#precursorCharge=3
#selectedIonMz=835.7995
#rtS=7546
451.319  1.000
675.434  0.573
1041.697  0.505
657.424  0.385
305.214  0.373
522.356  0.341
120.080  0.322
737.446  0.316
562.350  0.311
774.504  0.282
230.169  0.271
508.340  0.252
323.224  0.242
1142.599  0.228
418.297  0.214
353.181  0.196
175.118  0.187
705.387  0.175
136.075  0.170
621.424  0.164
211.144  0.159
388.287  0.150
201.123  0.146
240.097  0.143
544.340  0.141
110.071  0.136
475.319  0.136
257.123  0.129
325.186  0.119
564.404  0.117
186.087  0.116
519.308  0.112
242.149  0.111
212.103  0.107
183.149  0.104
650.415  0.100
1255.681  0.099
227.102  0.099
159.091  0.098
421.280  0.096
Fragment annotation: {"451.319": "y1", "522.356": "y2", "650.415": "y3", "737.446": "y4", "257.123": "b2", "240.097": "b2-NH3", "353.181": "b3-NH3", "305.214": "cleaved tag"}
Ranked matches: {"QQLASLIADLQSSVSNLSQAK[+304.2071]": "probable, 90%"}
Monoisotopic mass: 2504.3771 Da | Bond coverage: 5 of 20 | Source protein: Nuclear mitotic apparatus protein 1 (Numa1, E9Q7G0) | Location: 460-480 | Species: Mus musculus

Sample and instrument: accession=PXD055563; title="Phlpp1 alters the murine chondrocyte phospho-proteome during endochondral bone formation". Sample species: Mus musculus. Recorded for this sample: material: chondrocytes; extract: total protein (unenriched); fraction: 02. The peptides come from proteins digested with trypsin. Source instrument: Orbitrap Fusion Lumos.